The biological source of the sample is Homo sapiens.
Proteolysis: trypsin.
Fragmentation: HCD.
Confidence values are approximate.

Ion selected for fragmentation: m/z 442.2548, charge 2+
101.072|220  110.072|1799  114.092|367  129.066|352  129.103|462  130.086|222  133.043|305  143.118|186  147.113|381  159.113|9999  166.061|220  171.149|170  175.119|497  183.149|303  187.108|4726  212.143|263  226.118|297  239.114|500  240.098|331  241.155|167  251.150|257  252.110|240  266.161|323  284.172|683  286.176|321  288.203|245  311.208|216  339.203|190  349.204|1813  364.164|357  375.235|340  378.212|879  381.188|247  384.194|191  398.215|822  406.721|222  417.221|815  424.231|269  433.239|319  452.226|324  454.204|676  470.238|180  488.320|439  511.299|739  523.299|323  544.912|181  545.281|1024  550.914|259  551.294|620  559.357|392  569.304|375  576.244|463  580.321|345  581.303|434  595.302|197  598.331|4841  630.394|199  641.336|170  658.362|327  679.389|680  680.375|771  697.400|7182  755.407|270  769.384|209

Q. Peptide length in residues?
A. Peptide length = 8 residues.

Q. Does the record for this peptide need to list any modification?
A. None.

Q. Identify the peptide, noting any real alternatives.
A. SVVSINHK
Confidence: 99%

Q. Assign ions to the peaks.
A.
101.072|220 [unknown]  110.072|1799 [immonium H]  114.092|367 [unknown]  129.066|352 [unknown]  129.103|462 [y1-H2O]  130.086|222 [y1-NH3]  133.043|305 [unknown]  143.118|186 [unknown]  147.113|381 [y1]  159.113|9999 [a2]  166.061|220 [unknown]  171.149|170 [unknown]  175.119|497 [unknown]  183.149|303 [unknown]  187.108|4726 [b2]  212.143|263 [unknown]  226.118|297 [unknown]  239.114|500 [unknown]  240.098|331 [unknown]  241.155|167 [unknown]  251.150|257 [unknown]  252.110|240 [internal-NH]  266.161|323 [y2-H2O]  284.172|683 [y2]  286.176|321 [b3]  288.203|245 [unknown]  311.208|216 [unknown]  339.203|190 [unknown]  349.204|1813 [y6^2]  364.164|357 [unknown]  375.235|340 [unknown]  378.212|879 [unknown]  381.188|247 [y3-NH3]  384.194|191 [unknown]  398.215|822 [y3]  406.721|222 [unknown]  417.221|815 [unknown]  424.231|269 [unknown]  433.239|319 [unknown]  452.226|324 [internal-SINH]  454.204|676 [unknown]  470.238|180 [unknown]  488.320|439 [unknown]  511.299|739 [y4]  523.299|323 [unknown]  544.912|181 [unknown]  545.281|1024 [unknown]  550.914|259 [unknown]  551.294|620 [unknown]  559.357|392 [unknown]  569.304|375 [unknown]  576.244|463 [unknown]  580.321|345 [y5-H2O]  581.303|434 [y5-NH3]  595.302|197 [unknown]  598.331|4841 [y5]  630.394|199 [unknown]  641.336|170 [unknown]  658.362|327 [unknown]  679.389|680 [y6-H2O]  680.375|771 [y6-NH3]  697.400|7182 [y6]  755.407|270 [unknown]  769.384|209 [unknown]

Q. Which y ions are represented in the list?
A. y1, y2, y3, y4, y5 and y6.

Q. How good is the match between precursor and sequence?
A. The mass error is +3.1 ppm, as the calculated m/z is 442.2534.

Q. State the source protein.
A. Zinc finger protein 567 (ZNF567, Q8N184), residues 97 to 104.